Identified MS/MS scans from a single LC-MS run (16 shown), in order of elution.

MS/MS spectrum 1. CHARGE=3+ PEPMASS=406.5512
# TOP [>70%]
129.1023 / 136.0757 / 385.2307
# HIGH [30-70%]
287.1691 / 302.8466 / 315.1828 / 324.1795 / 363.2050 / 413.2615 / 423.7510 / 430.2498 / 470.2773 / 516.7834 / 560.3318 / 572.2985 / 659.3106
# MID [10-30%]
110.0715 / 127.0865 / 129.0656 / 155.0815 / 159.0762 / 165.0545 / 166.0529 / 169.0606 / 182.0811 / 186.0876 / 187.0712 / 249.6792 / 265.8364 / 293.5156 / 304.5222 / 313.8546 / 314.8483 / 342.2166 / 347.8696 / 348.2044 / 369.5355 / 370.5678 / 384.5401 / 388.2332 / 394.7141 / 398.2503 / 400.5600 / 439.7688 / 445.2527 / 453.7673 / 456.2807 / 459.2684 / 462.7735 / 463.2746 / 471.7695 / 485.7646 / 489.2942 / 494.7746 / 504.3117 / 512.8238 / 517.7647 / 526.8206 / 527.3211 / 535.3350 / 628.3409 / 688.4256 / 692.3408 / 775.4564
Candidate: GQDAASKAWRK
P(correct): 99%
Runners-up: none close
Formula: C52H84N18O16
Precursor error: +0.4 ppm
Bond coverage: 7 of 10
Neutral mass: 1216.632 Da
Labelled peaks: 489.29: y3 | 560.33: y4 | 688.43: y5 | 775.46: y6 | 388.23: y6^2+ | 423.75: y7^2+ | 459.27: y8^2+ | 516.78: y9^2+ | 186.09: b2 | 129.10: y1-18 | 572.30: y10-17^2+ | 169.06: b2-17

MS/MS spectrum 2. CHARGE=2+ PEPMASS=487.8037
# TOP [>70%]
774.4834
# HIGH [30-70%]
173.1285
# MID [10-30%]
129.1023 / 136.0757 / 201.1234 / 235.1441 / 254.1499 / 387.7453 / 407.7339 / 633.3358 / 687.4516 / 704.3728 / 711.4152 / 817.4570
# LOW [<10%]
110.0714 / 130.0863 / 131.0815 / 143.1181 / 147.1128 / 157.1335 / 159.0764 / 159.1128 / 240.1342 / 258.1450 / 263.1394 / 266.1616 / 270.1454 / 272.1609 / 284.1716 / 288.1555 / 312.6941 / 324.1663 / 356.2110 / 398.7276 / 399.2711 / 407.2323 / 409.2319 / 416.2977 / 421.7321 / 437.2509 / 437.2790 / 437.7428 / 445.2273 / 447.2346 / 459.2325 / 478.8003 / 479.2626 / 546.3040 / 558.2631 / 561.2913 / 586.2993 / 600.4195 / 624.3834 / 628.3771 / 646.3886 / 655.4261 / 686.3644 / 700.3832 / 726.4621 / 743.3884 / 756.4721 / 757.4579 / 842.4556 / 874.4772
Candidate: TVSSLAIRK
P(correct): 99%
Runners-up: none close
Formula: C42H79N13O13
Precursor error: +0.8 ppm
Bond coverage: 6 of 8
Neutral mass: 973.593 Da
Labelled peaks: 147.11: y1 | 416.30: y3 | 600.42: y5 | 687.45: y6 | 774.48: y7 | 387.75: y7^2+ | 437.28: y8^2+ | 201.12: b2 | 288.16: b3 | 129.10: y1-18 | 130.09: y1-17 | 399.27: y3-17 | 756.47: y7-18 | 757.46: y7-17 | 270.15: b3-18 | 173.13: a2 | 478.80: p-18^2+
Probable second peptide in the scan: GTLASVYHK (2+), giving 159.08: b2 | 272.16: b3 | 284.17: y2 | 447.23: y3 | 546.30: y4 | 633.34: y5 | 704.37: y6 | 817.46: y7

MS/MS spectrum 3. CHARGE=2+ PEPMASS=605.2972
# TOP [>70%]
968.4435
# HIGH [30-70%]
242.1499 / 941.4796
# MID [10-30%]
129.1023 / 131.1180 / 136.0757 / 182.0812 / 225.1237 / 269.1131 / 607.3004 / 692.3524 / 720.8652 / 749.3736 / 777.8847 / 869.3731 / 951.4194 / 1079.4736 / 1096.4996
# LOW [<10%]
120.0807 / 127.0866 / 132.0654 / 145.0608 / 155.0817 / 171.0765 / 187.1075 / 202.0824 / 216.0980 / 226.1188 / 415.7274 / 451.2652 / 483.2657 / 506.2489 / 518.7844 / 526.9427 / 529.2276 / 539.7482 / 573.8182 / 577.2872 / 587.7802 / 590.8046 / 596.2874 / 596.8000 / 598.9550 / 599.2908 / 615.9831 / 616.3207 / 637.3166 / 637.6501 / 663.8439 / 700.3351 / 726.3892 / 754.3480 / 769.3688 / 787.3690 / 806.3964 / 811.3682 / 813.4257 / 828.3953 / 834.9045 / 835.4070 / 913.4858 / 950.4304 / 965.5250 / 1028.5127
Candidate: IQVDRNSQSY
P(correct): 99%
Runners-up: none close
Formula: C50H80N16O19
Precursor error: +1.1 ppm
Bond coverage: 8 of 9
Neutral mass: 1208.580 Da
Labelled peaks: 182.08: y1 | 269.11: y2 | 754.35: y6 | 869.37: y7 | 968.44: y8 | 1096.50: y9 | 242.15: b2 | 726.39: b6 | 813.43: b7 | 941.48: b8 | 1028.51: b9 | 950.43: y8-18 | 951.42: y8-17 | 1079.47: y9-17 | 539.75: y9-18^2+ | 225.12: b2-17 | 506.25: b9-17^2+ | 913.49: a8 | 596.29: p-18^2+ | 202.08: NS internal | 216.10: SQ internal | 136.08: imm. Y

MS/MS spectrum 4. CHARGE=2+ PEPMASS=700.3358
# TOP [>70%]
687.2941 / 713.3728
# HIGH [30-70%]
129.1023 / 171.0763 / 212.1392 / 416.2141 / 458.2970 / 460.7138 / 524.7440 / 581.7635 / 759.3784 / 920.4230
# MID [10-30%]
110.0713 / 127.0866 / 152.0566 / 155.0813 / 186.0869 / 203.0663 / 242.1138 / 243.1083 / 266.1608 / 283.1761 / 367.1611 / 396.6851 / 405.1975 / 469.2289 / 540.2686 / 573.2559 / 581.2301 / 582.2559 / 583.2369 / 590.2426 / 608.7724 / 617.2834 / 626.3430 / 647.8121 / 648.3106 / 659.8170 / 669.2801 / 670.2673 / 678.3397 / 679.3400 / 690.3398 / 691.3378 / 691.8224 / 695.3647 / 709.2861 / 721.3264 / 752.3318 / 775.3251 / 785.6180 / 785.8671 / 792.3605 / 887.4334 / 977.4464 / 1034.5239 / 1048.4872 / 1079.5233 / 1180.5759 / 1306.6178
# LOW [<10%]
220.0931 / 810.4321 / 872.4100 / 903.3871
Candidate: HKVNFSPPGDTNS
P(correct): 99%
Runners-up: none close
Formula: C60H90N18O21
Precursor error: +3.0 ppm
Bond coverage: 7 of 12
Neutral mass: 1398.657 Da
Labelled peaks: 220.09: y2 | 590.24: y6 | 687.29: y7 | 266.16: b2 | 626.34: b5 | 713.37: b6 | 810.43: b7 | 1079.52: b10 | 540.27: b10^2+ | 1180.58: b11 | 647.81: b12^2+ | 203.07: y2-17 | 669.28: y7-18 | 670.27: y7-17 | 903.39: y9-18 | 695.36: b6-18 | 691.82: p-17^2+ | 367.16: PPGD internal | 582.26: PPGDTN internal | 110.07: imm. H

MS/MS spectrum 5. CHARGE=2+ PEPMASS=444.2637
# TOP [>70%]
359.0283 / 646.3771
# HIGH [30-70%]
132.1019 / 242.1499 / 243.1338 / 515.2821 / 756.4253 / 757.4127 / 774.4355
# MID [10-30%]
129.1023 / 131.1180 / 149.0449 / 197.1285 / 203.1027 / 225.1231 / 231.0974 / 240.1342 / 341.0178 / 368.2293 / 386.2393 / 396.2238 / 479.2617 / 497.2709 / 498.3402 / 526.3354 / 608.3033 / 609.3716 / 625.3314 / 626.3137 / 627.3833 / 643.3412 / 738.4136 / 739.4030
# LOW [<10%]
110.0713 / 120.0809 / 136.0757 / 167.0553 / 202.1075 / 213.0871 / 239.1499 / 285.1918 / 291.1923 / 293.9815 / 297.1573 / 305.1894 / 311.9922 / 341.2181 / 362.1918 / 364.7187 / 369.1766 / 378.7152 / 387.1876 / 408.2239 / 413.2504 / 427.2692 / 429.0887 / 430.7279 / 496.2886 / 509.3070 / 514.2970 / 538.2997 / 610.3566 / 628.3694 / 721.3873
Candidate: IQKGVTEL
P(correct): 99%
Runners-up: none close
Formula: C39H70N10O13
Precursor error: +0.5 ppm
Bond coverage: 6 of 7
Neutral mass: 886.513 Da
Labelled peaks: 132.10: y1 | 362.19: y3 | 646.38: y6 | 774.44: y7 | 242.15: b2 | 427.27: b4 | 526.34: b5 | 627.38: b6 | 756.43: b7 | 378.72: b7^2+ | 243.13: y2-18 | 628.37: y6-18 | 757.41: y7-17 | 225.12: b2-17 | 509.31: b5-17 | 609.37: b6-18 | 610.36: b6-17 | 305.19: b6-18^2+ | 738.41: b7-18 | 739.40: b7-17 | 498.34: a5 | 203.10: TE-28 internal | 213.09: TE-18 internal | 231.10: TE internal | 285.19: KGV internal | 386.24: KGVT internal | 387.19: GVTE internal | 413.25: QKGV internal

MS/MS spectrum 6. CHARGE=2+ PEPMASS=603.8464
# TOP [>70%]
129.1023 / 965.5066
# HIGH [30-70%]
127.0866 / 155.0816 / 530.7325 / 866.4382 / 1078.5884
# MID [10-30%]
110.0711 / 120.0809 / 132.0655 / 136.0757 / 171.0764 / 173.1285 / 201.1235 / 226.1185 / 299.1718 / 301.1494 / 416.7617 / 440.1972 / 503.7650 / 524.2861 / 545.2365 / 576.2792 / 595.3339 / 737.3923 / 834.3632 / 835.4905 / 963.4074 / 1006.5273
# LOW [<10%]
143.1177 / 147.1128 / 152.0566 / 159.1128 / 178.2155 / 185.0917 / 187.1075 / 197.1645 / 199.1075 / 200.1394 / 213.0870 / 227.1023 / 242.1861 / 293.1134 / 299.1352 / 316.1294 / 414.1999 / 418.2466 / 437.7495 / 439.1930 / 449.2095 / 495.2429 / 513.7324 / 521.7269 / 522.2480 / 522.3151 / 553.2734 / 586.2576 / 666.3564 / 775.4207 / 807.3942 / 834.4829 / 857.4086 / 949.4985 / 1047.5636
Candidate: KLVEAIRTNY
P(correct): 99%
Runners-up: none close
Formula: C54H91N15O16
Precursor error: +1.2 ppm
Bond coverage: 6 of 9
Neutral mass: 1205.678 Da
Labelled peaks: 553.27: y4 | 666.36: y5 | 737.39: y6 | 866.44: y7 | 965.51: y8 | 1078.59: y9 | 242.19: b2 | 595.33: p-17^2+ | 136.08: imm. Y

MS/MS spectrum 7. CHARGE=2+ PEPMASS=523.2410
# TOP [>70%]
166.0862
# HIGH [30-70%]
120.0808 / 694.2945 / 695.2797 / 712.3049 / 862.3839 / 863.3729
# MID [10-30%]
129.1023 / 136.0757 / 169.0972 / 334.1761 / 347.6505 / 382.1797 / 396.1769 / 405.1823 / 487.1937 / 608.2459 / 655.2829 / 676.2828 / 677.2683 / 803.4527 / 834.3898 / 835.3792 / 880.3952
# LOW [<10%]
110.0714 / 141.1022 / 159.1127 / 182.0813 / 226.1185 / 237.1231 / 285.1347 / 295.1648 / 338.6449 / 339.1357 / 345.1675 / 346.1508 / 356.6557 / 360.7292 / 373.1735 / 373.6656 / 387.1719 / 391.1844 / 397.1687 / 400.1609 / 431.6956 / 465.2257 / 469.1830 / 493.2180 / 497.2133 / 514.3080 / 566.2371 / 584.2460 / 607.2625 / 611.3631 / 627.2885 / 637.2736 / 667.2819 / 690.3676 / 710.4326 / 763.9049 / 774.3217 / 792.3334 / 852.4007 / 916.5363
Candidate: QPHFDSPAF
P(correct): 99%
Runners-up: none close
Formula: C49H64N12O14
Precursor error: +0.9 ppm
Bond coverage: 4 of 8
Neutral mass: 1044.467 Da
Labelled peaks: 166.09: y1 | 237.12: y2 | 334.18: y3 | 226.12: b2 | 712.30: b6 | 356.66: b6^2+ | 405.18: b7^2+ | 880.40: b8 | 345.17: b3-18 | 346.15: b3-17 | 493.22: b4-17 | 607.26: b5-18 | 608.25: b5-17 | 694.29: b6-18 | 695.28: b6-17 | 347.65: b6-18^2+ | 792.33: b7-17 | 396.18: b7-18^2+ | 862.38: b8-18 | 863.37: b8-17 | 431.70: b8-18^2+ | 852.40: a8 | 141.10: PA-28 internal | 169.10: PA internal | 285.13: HF internal | 400.16: HFD internal | 487.19: HFDS internal | 497.21: PHFD internal | 584.25: PHFDS internal | 110.07: imm. H | 120.08: imm. F

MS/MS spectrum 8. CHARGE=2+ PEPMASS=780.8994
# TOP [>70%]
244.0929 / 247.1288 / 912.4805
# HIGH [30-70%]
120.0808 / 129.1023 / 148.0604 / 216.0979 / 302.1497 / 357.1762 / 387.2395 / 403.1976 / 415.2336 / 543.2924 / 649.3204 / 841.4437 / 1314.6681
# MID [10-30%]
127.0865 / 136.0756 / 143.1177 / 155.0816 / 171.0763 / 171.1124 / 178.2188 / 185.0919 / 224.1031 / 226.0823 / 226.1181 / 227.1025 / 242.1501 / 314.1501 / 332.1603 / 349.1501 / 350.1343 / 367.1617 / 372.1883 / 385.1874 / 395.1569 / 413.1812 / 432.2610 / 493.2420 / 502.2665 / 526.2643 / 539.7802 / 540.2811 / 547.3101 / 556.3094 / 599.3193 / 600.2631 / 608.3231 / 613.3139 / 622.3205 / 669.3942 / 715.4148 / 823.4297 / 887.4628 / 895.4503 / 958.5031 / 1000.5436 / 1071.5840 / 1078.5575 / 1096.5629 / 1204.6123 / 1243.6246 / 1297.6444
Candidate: NEINEKIAPSFAVE
P(correct): 99%
Runners-up: none close
Formula: C69H109N17O24
Precursor error: +0.7 ppm
Bond coverage: 9 of 13
Neutral mass: 1559.784 Da
Labelled peaks: 148.06: y1 | 247.13: y2 | 649.32: y6 | 1204.61: y11 | 244.09: b2 | 357.18: b3 | 600.26: b5 | 841.44: b7 | 912.48: b8 | 1096.56: b10 | 1243.62: b11 | 622.32: b11^2+ | 1314.67: b12 | 226.08: b2-18 | 823.43: b7-18 | 895.45: b8-17 | 1078.56: b10-18 | 539.78: b10-18^2+ | 613.31: b11-18^2+ | 1297.64: b12-17 | 216.10: a2 | 143.12: AV-28 internal | 171.11: AV internal | 185.09: PS internal | 314.15: PSF-18 internal | 332.16: PSF internal | 372.19: NEK internal | 403.20: APSF internal | 502.27: PSFAV internal | 120.08: imm. F | 540.28: b10-18^2+ iso1

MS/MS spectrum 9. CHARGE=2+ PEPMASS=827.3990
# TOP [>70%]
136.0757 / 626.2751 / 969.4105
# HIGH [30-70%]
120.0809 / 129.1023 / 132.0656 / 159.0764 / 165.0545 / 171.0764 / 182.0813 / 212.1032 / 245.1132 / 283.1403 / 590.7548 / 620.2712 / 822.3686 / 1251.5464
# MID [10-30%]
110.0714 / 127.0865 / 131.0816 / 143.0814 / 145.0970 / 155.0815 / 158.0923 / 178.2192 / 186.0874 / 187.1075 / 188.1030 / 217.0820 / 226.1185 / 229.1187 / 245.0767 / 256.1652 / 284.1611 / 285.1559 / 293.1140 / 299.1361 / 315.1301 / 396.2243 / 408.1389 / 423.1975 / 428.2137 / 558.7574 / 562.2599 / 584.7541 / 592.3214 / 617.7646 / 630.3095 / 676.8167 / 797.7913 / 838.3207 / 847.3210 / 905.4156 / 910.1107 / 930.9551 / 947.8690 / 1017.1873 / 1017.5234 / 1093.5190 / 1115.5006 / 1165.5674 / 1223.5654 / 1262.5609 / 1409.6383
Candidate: NAVAHVDDM[Oxidation]PNALSAL
P(correct): 90%
Runners-up: none close
Formula: C69H112N20O25S
Precursor error: +0.4 ppm
Bond coverage: 7 of 15
Neutral mass: 1652.783 Da
Labelled peaks: 186.09: b2 | 285.16: b3 | 592.32: b6 | 822.37: b8 | 969.41: b9 | 590.75: b11^2+ | 1251.55: b12 | 626.28: b12^2+ | 676.82: y13-17^2+ | 905.42: b9-64 | 617.76: b12-17^2+ | 158.09: a2 | 283.14: PNA internal | 396.22: PNAL internal | 423.20: AHVD internal | 110.07: imm. H

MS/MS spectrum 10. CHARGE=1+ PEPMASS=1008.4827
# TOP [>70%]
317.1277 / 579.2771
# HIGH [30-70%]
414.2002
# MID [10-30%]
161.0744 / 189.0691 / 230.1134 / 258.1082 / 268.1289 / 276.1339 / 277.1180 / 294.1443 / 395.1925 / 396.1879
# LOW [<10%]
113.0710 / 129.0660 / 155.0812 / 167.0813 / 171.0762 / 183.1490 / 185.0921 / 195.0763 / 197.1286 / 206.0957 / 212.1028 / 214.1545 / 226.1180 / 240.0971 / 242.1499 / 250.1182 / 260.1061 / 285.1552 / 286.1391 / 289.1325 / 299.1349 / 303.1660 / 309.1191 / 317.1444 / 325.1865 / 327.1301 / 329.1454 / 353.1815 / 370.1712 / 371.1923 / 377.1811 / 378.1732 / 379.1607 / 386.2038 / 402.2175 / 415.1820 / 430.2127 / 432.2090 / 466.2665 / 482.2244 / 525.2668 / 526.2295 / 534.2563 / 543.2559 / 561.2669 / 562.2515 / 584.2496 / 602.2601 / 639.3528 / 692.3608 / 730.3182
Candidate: GMQIPSTQF
P(correct): 99%
Runners-up: none close
Formula: C44H69N11O14S
Precursor error: +0.8 ppm
Bond coverage: 6 of 8
Neutral mass: 1007.475 Da
Labelled peaks: 294.14: y2 | 395.19: y3 | 482.22: y4 | 579.28: y5 | 692.36: y6 | 189.07: b2 | 317.13: b3 | 430.21: b4 | 276.13: y2-18 | 377.18: y3-18 | 561.27: y5-18 | 562.25: y5-17 | 161.07: a2 | 289.13: a3 | 402.22: a4 | 167.08: PS-18 internal | 185.09: PS internal | 212.10: TQ-18 internal | 214.15: QI-28 internal | 230.11: TQ internal | 242.15: QI internal | 260.11: MQ internal | 268.13: PST-18 internal | 286.14: PST internal | 299.13: STQ-18 internal | 317.14: STQ internal | 414.20: PSTQ internal

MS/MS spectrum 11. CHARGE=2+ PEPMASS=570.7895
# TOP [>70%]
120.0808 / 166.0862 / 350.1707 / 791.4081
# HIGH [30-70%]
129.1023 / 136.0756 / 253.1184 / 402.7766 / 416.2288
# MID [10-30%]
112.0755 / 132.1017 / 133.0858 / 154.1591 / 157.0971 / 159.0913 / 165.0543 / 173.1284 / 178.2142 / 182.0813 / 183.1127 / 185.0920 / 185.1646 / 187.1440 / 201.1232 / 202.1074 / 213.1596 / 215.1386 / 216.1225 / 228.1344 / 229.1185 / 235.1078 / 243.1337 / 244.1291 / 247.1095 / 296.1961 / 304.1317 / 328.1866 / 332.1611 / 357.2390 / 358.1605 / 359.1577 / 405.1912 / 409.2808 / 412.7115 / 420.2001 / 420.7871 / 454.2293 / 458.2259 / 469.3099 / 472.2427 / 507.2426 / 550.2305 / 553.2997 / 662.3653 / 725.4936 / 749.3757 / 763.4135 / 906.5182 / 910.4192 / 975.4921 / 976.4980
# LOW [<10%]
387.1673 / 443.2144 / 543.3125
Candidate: KLYAWEPSF
P(correct): 99%
Runners-up: none close
Formula: C57H77N11O14
Precursor error: -0.6 ppm
Bond coverage: 4 of 8
Neutral mass: 1139.564 Da
Labelled peaks: 166.09: y1 | 253.12: y2 | 350.17: y3 | 662.37: b5 | 791.41: b6 | 975.49: b8 | 235.11: y2-18 | 332.16: y3-18 | 763.41: a6 | 387.17: AWE internal | 550.23: YAWE internal | 120.08: imm. F | 136.08: imm. Y | 159.09: imm. W | 976.50: b8 iso1

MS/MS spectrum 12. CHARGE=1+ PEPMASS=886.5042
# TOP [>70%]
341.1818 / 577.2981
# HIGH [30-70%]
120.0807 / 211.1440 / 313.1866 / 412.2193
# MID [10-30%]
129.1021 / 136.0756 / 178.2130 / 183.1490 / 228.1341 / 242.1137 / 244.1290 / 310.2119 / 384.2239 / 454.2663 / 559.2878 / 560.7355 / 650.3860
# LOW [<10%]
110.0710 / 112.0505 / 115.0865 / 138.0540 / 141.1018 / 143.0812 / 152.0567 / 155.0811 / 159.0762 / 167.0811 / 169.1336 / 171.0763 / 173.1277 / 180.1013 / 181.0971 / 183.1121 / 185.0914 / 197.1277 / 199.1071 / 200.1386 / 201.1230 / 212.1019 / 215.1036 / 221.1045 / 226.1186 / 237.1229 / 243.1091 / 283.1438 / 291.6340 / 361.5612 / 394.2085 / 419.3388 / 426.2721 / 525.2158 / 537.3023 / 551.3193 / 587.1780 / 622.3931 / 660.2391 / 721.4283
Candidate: LPVPSGVAF
P(correct): 99%
Runners-up: none close
Formula: C43H67N9O11
Precursor error: +1.0 ppm
Bond coverage: 5 of 8
Neutral mass: 885.497 Da
Labelled peaks: 237.12: y2 | 577.30: y6 | 211.14: b2 | 310.21: b3 | 551.32: b6 | 650.39: b7 | 721.43: b8 | 559.29: y6-18 | 183.15: a2 | 622.39: a7 | 226.12: SGV-18 internal | 228.13: GVA internal | 242.11: PSG internal | 244.13: SGV internal | 341.18: VPSG internal | 412.22: PSGVA internal | 537.30: PVPSGV internal | 120.08: imm. F

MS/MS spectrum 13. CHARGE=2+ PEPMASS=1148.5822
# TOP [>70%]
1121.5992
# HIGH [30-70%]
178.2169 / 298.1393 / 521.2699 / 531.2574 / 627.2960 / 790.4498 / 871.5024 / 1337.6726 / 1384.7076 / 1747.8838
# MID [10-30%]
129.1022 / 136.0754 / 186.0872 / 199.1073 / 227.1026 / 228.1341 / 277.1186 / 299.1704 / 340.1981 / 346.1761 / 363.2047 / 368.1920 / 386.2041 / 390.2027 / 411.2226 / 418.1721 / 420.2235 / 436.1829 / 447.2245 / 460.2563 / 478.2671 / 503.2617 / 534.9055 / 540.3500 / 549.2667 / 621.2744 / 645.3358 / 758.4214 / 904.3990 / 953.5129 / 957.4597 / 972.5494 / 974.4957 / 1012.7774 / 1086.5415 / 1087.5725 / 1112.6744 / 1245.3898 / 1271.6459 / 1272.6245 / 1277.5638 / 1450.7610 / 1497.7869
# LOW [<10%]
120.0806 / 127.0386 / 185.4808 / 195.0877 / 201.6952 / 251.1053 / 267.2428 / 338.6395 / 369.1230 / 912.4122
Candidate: TGLGGYPEAITDPAYKGQILTM
P(correct): 90%
Runners-up: none close
Formula: C103H162N24O33S
Precursor error: +1.8 ppm
Bond coverage: 9 of 21
Neutral mass: 2295.150 Da
Labelled peaks: 251.11: y2 | 790.45: y7 | 953.51: y8 | 1121.60: y10 | 1337.67: y12 | 1450.76: y13 | 1747.88: y16 | 386.20: b5 | 549.27: b6 | 1272.62: b13 | 346.18: y3-18 | 645.34: y6-17 | 368.19: b5-18 | 531.26: b6-18 | 521.27: a6 | 228.13: GLG internal | 298.14: PEA internal | 299.17: GQI internal | 363.20: AYK internal | 411.22: PEAI internal | 420.22: AYKG internal | 460.26: PAYK internal | 627.30: PEAITD internal | 136.08: imm. Y

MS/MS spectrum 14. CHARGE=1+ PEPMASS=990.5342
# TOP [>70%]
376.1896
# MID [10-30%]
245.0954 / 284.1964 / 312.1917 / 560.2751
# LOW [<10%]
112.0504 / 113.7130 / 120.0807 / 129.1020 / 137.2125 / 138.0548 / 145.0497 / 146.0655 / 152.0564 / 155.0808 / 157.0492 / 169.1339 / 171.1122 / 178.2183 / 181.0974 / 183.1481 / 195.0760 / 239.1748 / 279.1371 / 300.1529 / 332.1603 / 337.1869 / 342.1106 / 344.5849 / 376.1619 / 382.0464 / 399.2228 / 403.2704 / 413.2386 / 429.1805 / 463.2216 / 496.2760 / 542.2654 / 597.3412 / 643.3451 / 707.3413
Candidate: VAIFPSPM[Oxidation]L
P(correct): 99%
Runners-up: none close
Formula: C47H75N9O12S
Precursor error: +1.3 ppm
Bond coverage: 6 of 8
Neutral mass: 989.527 Da
Labelled peaks: 279.14: y2 | 376.19: y3 | 463.22: y4 | 560.28: y5 | 707.34: y6 | 171.11: b2 | 284.20: b3 | 312.19: y3-64 | 399.22: y4-64 | 496.28: y5-64 | 542.27: y5-18 | 643.35: y6-64 | 597.34: b6-18 | 245.10: PM[Oxidation] internal | 332.16: FPS internal | 429.18: PSPM[Oxidation] internal | 120.08: imm. F

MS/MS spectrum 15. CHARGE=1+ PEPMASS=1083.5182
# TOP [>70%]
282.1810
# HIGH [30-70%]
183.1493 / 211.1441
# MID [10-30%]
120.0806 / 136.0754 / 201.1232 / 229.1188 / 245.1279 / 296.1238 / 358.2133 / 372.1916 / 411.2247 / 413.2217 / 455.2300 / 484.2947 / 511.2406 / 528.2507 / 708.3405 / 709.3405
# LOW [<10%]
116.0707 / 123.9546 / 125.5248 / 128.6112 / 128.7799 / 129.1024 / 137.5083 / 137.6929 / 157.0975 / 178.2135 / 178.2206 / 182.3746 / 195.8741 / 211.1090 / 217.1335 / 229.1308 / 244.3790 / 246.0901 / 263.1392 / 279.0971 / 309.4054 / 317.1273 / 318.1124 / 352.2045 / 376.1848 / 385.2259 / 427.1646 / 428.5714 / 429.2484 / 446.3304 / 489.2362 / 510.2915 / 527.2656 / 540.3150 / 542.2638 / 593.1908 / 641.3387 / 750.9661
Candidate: EVFPLAMNY
P(correct): 98%
Runners-up: none close
Formula: C51H74N10O14S
Precursor error: +0.2 ppm
Bond coverage: 4 of 8
Neutral mass: 1082.511 Da
Labelled peaks: 296.12: y2 | 427.16: y3 | 708.34: y6 | 229.12: b2 | 376.18: b3 | 455.23: b4-18 | 201.12: a2 | 120.08: imm. F | 136.08: imm. Y

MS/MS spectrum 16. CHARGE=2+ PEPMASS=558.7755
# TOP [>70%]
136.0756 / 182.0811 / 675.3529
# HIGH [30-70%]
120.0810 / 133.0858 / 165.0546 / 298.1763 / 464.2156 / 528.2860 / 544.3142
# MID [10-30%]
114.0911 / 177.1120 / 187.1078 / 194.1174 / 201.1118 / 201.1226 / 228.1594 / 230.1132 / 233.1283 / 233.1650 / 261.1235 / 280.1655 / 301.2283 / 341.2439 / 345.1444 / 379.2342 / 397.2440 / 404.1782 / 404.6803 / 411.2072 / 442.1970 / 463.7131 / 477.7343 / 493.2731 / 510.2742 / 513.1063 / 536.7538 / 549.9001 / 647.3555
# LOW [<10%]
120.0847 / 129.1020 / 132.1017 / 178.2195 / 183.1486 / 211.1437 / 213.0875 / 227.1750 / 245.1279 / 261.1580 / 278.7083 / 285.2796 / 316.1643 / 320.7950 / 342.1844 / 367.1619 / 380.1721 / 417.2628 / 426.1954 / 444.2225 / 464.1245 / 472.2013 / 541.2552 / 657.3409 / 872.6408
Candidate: MPLSVFPYY
P(correct): 99%
Runners-up: none close
Formula: C56H77N9O13S
Precursor error: +0.3 ppm
Bond coverage: 5 of 8
Neutral mass: 1115.536 Da
Labelled peaks: 182.08: y1 | 345.14: y2 | 442.20: y3 | 342.18: b3 | 528.29: b5 | 675.35: b6 | 411.21: b4-18 | 510.27: b5-18 | 657.34: b6-18 | 647.36: a6 | 280.17: PLS-18 internal | 298.18: PLS internal | 397.24: PLSV internal | 544.31: PLSVF internal | 120.08: imm. F | 136.08: imm. Y

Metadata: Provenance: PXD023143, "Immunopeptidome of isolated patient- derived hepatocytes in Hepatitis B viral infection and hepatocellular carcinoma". Taxonomy: Homo sapiens. The sample: extract: HLA-I bound peptides (immunoprecipitation). The spectra come from peptides that were not subjected to protease digestion. The fragmentation method was HCD, and the measurements were made on Orbitrap Fusion Lumos.